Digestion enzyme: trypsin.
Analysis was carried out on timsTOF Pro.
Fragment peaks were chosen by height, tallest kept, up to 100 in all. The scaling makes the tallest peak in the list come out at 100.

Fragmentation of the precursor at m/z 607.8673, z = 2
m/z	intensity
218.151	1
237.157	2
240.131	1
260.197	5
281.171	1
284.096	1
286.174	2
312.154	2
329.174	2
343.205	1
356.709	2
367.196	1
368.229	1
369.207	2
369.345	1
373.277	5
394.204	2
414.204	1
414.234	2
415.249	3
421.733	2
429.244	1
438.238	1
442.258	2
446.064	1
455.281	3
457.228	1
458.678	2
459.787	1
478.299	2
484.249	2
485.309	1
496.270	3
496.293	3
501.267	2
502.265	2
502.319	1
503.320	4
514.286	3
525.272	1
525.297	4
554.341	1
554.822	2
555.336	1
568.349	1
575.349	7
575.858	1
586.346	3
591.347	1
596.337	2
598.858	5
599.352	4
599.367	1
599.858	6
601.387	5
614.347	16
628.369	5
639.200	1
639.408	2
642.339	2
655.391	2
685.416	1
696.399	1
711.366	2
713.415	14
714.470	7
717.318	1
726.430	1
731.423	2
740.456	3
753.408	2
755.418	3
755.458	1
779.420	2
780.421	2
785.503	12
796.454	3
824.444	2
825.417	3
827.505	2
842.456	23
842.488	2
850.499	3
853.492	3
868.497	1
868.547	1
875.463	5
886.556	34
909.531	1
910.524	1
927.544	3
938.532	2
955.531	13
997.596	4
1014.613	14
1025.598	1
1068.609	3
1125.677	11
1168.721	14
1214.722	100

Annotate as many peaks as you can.
260.20 y(2) +LK; 373.28 y(3) +L; 502.32 y(4) +E; 601.39 y(5) +V; 714.47 y(6) +L; 501.27 b(4); 614.35 b(5) +L; 713.42 b(6) +V; 842.46 b(7) +E; 421.73 b(7)^2; 955.53 b(8) +L; 1068.61 b(9) +L; 1125.68 y(9)-H2O; 596.34 b(5)-H2O; 696.40 b(6)-NH3; 824.44 b(7)-H2O; 825.42 b(7)-NH3; 938.53 b(8)-NH3; 586.35 a(5); 685.42 a(6); 927.54 a(8); 598.86 precursor-H2O^2; 599.35 precursor-NH3^2; 1214.72 precursor; 455.28 int. LVEL

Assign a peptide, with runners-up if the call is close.
ALC(cam)RLVELLK
Confidence in the match: 99%

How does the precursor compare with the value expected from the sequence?
With a calculated m/z of 607.8681, the error comes to -1.3 ppm.

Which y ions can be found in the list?
y2, y3, y4, y5 and y6.

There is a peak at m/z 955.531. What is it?
It is b(8) at m/z 955.531: the first 8 residues (ALCRLVEL), charge 1+.